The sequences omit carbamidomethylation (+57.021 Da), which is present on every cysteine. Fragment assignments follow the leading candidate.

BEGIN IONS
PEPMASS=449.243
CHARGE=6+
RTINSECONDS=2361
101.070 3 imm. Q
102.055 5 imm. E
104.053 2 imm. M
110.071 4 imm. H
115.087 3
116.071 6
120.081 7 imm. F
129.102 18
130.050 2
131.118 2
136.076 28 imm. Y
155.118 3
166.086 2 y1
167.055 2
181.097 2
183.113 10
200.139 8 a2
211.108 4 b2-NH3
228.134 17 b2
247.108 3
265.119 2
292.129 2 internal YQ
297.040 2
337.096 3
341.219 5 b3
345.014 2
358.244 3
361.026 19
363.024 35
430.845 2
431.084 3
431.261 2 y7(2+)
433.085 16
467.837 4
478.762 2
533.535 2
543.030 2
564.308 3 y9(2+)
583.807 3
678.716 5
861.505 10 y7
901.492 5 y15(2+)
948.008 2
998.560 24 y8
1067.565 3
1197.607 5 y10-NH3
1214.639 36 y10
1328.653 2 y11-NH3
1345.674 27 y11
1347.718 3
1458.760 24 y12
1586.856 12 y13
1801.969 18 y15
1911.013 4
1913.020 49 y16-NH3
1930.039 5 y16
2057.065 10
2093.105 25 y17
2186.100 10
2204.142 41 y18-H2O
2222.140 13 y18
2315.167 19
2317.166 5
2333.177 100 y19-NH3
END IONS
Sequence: LNLQEYQSKKLMSEHGVRVQRF 0.99
Calculated monoisotopic mass: 2689.4122 Da
Backbone bonds with an ion: 14 of 21
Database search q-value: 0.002
Species: Mus musculus
Residues whose order the peaks leave open: L1-N2, S8-K9, G16-R21

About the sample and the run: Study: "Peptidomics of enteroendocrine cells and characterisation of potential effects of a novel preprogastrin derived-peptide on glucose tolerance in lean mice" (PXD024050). The material is from Mus musculus. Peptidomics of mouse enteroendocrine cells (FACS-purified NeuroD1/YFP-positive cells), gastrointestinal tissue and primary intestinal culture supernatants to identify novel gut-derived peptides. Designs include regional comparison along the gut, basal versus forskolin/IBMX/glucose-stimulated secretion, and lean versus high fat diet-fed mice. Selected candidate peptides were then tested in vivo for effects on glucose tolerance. These are peptides measured without any protease digest. The instrument used was Q Exactive.